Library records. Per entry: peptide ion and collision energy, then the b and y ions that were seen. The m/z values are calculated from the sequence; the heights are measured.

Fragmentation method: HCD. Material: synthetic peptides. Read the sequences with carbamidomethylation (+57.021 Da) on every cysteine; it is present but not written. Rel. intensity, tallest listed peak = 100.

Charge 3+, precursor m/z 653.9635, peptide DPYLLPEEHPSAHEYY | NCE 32
(376.150, 100.0) <b3>
(679.786, 95.0) <y11(2+)>
(213.087, 58.0) <b2>
(489.234, 37.0) <b4>
(345.145, 35.0) <y2>
(866.368, 34.0) <y7>
(736.328, 29.0) <y12(2+)>
(182.081, 25.0) <y1>
(602.318, 16.0) <b5>
(611.246, 7.0) <y4>
(792.870, 6.0) <y13(2+)>
(1003.427, 5.0) <y8>
(433.688, 4.0) <y7(2+)>
(502.217, 4.0) <y8(2+)>
(566.738, 4.0) <y9(2+)>
(631.260, 4.0) <y10(2+)>
(1132.469, 4.0) <y9>
(474.187, 3.0) <y3>
(682.283, 3.0) <y5>
(769.315, 3.0) <y6>
(874.402, 3.0) <y14(2+)>
(1261.512, 2.0) <y10>
(1358.565, 2.0) <y11>

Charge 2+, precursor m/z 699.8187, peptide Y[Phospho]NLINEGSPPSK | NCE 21
(815.389, 100.0) <y8>
(428.250, 89.0) <y4>
(471.164, 73.0) <b3>
(928.473, 53.0) <y9>
(358.080, 44.0) <b2>
(584.248, 39.0) <b4>
(971.387, 30.0) <b8>
(572.304, 27.0) <y6>
(1041.557, 24.0) <y10>
(701.346, 20.0) <y7>
(827.333, 13.0) <b6>
(331.198, 9.0) <y3>
(515.282, 7.0) <y5>
(698.291, 6.0) <b5>
(147.113, 4.0) <y1>
(578.304, 3.0) <y11(2+)>
(884.355, 3.0) <b7>
(1252.525, 3.0) <b11>
(521.282, 2.0) <y10(2+)>

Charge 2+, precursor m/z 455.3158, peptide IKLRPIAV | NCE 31
(668.445, 100.0) <y6>
(796.540, 33.0) <y7>
(398.774, 19.0) <y7(2+)>
(118.086, 12.0) <y1>
(792.545, 12.0) <b7>
(555.361, 10.0) <y5>
(189.123, 9.0) <y2>
(721.508, 7.0) <b6>
(242.186, 6.0) <b2>
(396.776, 5.0) <b7(2+)>
(608.424, 5.0) <b5>
(304.716, 3.0) <b5(2+)>
(511.371, 3.0) <b4>
(361.258, 2.0) <b6(2+)>
(355.270, 1.0) <b3>

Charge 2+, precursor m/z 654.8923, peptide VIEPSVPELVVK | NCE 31
(684.429, 100.0) <y6>
(967.582, 88.0) <y9>
(213.160, 72.0) <b2>
(484.295, 49.0) <y9(2+)>
(1096.625, 25.0) <y10>
(342.202, 16.0) <b3>
(783.497, 14.0) <y7>
(147.113, 13.0) <y1>
(439.255, 13.0) <b4>
(870.529, 13.0) <y8>
(722.408, 8.0) <b7>
(246.181, 7.0) <y2>
(342.718, 6.0) <y6(2+)>
(458.334, 5.0) <y4>
(345.250, 3.0) <y3>
(392.252, 2.0) <y7(2+)>
(587.376, 2.0) <y5>
(851.451, 2.0) <b8>

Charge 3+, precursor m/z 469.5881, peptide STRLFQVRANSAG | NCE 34
(587.328, 100.0) <b10(2+)>
(630.844, 100.0) <b11(2+)>
(494.788, 20.0) <b8(2+)>
(530.307, 12.5) <b9(2+)>
(605.341, 10.0) <b5>
(666.363, 10.0) <b12(2+)>
(147.076, 7.5) <y2>
(345.188, 7.5) <b3>
(733.399, 7.5) <b6>
(458.272, 5.0) <b4>
(189.087, 2.5) <b2>
(832.468, 2.5) <b7>

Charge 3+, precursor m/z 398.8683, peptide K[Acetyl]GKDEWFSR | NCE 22
(409.219, 100.0) <y3>
(393.693, 40.0) <b6(2+)>
(262.151, 37.0) <y2>
(600.299, 26.0) <b5>
(512.746, 17.0) <y8(2+)>
(595.299, 13.0) <y4>
(205.113, 12.0) <y3(2+)>
(786.378, 12.0) <b6>
(298.153, 7.0) <y4(2+)>
(300.653, 7.0) <b5(2+)>
(467.227, 5.0) <b7(2+)>
(471.256, 5.0) <b4>
(175.119, 3.0) <y1>
(236.132, 2.0) <b4(2+)>
(228.134, 1.0) <b2>
(356.229, 1.0) <b3>
(484.235, 1.0) <y7(2+)>
(839.368, 1.0) <y6>

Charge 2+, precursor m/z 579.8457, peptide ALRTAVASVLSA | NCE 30
(869.520, 100.0) <b9>
(177.087, 47.0) <y2>
(982.604, 44.0) <b10>
(770.452, 39.0) <b8>
(290.171, 11.0) <y3>
(385.730, 11.0) <b8(2+)>
(435.264, 10.0) <b9(2+)>
(535.322, 9.0) <b11(2+)>
(683.420, 9.0) <b7>
(612.383, 7.0) <b6>
(491.806, 3.0) <b10(2+)>
(513.314, 2.0) <b5>
(185.128, 1.0) <b2>
(342.214, 1.0) <b7(2+)>
(442.277, 1.0) <b4>

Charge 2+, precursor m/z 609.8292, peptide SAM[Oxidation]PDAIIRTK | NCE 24
(913.547, 100.0) <y8>
(530.795, 35.0) <y9(2+)>
(306.112, 19.0) <b3>
(457.277, 10.0) <y8(2+)>
(701.467, 10.0) <y6>
(517.346, 6.0) <y4>
(404.262, 4.0) <y3>
(630.430, 4.0) <y5>
(159.076, 3.0) <b2>
(248.160, 2.0) <y2>
(518.192, 2.0) <b5>
(566.313, 2.0) <y10(2+)>
(589.229, 2.0) <b6>
(816.494, 2.0) <y7>
(147.113, 1.0) <y1>
(971.498, 1.0) <b9>
(1060.582, 1.0) <y9>
(1072.546, 1.0) <b10>

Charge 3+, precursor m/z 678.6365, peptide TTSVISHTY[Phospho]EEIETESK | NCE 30
(916.404, 100.0) <y15(2+)>
(823.353, 36.0) <y13(2+)>
(203.103, 24.0) <b2>
(766.811, 24.0) <y12(2+)>
(872.888, 17.0) <y14(2+)>
(234.145, 11.0) <y2>
(593.278, 11.0) <y5>
(723.295, 11.0) <y11(2+)>
(966.927, 10.0) <y16(2+)>
(464.235, 7.0) <y4>
(1308.524, 6.0) <y10>
(706.362, 4.0) <y6>
(964.447, 4.0) <y8>
(147.113, 3.0) <y1>
(363.187, 3.0) <y3>
(835.404, 3.0) <y7>
(1207.477, 3.0) <y9>
(290.135, 1.0) <b3>
(353.685, 1.0) <y6(2+)>
(389.203, 1.0) <b4>
(654.766, 1.0) <y10(2+)>
(1328.541, 1.0) <b11>
(1532.615, 1.0) <y12>

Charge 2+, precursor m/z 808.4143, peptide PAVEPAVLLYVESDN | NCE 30
(397.208, 100.0) <b4>
(777.451, 73.0) <b8>
(133.061, 70.0) <y1>
(890.535, 70.0) <b9>
(664.366, 69.0) <b7>
(335.120, 54.0) <y3>
(268.166, 46.0) <b3>
(464.162, 45.0) <y4>
(248.088, 43.0) <y2>
(563.231, 39.0) <y5>
(726.294, 37.0) <y6>
(1053.598, 35.0) <b10>
(565.298, 34.0) <b6>
(169.097, 23.0) <b2>
(839.378, 11.0) <y7>
(1152.666, 10.0) <b11>
(952.462, 9.0) <y8>
(494.261, 6.0) <b5>

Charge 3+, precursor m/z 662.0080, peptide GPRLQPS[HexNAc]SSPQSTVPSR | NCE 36
(359.204, 100.0) <y3>
(871.463, 80.0) <y8>
(646.352, 72.0) <y6>
(552.325, 70.0) <b5>
(175.119, 34.0) <y1>
(436.235, 34.0) <y8(2+)>
(559.320, 31.0) <y5>
(311.183, 29.0) <b3>
(774.410, 28.0) <y7>
(458.272, 22.0) <y4>
(958.495, 16.0) <y9>
(1045.527, 14.0) <y10>
(424.267, 7.0) <b4>
(155.081, 4.0) <b2>
(479.751, 4.0) <y9(2+)>